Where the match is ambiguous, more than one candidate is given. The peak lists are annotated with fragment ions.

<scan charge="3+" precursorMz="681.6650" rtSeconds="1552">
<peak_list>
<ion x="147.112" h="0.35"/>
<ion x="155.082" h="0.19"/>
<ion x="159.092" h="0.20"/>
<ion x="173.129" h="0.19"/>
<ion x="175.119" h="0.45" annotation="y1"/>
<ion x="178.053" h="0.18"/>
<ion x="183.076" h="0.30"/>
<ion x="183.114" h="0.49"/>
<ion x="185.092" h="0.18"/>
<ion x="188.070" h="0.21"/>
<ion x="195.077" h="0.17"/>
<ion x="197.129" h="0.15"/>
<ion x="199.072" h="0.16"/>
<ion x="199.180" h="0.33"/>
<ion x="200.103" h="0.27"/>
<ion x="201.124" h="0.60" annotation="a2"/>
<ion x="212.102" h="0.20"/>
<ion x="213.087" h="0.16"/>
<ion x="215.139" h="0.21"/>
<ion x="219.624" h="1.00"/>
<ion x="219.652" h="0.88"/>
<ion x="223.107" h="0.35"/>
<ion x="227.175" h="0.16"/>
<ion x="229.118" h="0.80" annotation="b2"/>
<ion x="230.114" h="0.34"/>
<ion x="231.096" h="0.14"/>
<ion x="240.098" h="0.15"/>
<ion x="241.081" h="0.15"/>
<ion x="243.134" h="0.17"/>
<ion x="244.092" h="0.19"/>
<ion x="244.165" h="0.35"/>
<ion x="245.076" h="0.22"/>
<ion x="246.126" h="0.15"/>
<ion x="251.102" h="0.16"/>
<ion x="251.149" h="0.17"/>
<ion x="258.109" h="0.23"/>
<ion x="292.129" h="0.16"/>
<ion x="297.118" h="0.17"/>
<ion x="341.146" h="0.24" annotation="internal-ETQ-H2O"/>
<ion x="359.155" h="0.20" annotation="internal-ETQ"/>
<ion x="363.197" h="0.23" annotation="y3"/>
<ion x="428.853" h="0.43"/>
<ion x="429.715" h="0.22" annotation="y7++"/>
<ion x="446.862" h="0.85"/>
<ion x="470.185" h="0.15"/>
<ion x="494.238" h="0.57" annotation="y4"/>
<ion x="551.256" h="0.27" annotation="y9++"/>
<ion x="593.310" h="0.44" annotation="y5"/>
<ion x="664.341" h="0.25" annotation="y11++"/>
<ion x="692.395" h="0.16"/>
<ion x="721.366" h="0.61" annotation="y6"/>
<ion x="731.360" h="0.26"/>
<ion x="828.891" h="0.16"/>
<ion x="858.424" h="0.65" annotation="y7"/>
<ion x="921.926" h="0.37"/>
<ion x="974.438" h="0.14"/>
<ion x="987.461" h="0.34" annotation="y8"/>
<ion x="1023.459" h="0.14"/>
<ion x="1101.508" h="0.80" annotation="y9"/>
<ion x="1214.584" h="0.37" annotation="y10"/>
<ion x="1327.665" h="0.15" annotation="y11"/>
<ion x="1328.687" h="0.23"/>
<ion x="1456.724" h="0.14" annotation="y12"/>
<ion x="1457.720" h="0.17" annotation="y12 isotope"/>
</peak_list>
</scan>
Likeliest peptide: LDETQELINEHQVMSTR
ID confidence: 99%
Modified residues: none
Calculated mass: 2041.9739 Da
Precursor mass error: -0.3 ppm
Intensity explained: 38%
Protein's organism: Plasmodium falciparum
Precursor neutral mass: 2041.973 Da
Residues the ladder does not order: L1-D2, E3-Q5, S15-T16

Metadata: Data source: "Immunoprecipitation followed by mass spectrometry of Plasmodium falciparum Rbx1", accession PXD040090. Organism of origin: Plasmodium falciparum 3D7. Conditions of this sample: treatment: Myc-Trap immunoprecipitation; extract: anti-Myc immunoprecipitate eluate. Protein digestion was performed with trypsin. Spectra from Q Exactive HF, fragmentation method HCD.